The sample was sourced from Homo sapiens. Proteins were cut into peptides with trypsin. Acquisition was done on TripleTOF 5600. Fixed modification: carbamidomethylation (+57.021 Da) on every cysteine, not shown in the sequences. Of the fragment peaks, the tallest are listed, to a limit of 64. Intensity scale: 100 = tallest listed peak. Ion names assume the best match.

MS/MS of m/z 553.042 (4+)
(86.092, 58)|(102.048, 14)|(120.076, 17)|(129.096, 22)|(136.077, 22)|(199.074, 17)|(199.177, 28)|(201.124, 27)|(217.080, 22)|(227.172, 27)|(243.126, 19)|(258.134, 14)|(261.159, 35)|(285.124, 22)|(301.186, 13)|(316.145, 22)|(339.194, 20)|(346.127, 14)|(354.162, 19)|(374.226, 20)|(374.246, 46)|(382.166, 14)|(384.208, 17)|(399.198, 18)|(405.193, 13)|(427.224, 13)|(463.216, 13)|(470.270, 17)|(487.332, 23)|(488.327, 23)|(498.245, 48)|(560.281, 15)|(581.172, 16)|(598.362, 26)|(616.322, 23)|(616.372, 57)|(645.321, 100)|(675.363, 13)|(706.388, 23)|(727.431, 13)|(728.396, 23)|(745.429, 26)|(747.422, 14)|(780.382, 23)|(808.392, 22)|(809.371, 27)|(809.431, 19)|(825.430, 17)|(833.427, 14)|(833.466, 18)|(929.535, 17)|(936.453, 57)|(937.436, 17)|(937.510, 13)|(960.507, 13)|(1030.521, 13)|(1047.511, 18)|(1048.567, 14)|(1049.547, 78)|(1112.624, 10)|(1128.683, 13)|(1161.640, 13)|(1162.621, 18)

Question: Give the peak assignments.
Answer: y2 +NK = 261.159; y3 +L = 374.246; y4 +L = 487.332; y5 +E = 616.372; y6 +E = 745.429; y9 +GAS = 960.507; b4 = 498.245; b5 +F = 645.321; b6 +Y = 808.392; b7 +Q = 936.453; b8 +L = 1049.547; b9 +L = 1162.621; y5-H2O = 598.362; y6-NH3 = 728.396; y10-NH3 = 1030.521; b10-H2O^2+ = 616.322; int. SEE = 346.127; int. FHV = 384.208; int. ELLN = 470.270; immonium Y = 136.077

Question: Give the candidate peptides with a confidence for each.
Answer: NFHVFYQLLSGASEELLNK
Posterior probability: 99%

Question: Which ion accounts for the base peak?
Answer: m/z 645.321 corresponds to b5, i.e. the first 5 residues (NFHVF), charge 1+.

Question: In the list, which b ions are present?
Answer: b4, b5, b6, b7, b8 and b9.

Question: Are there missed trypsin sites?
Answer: No missed sites.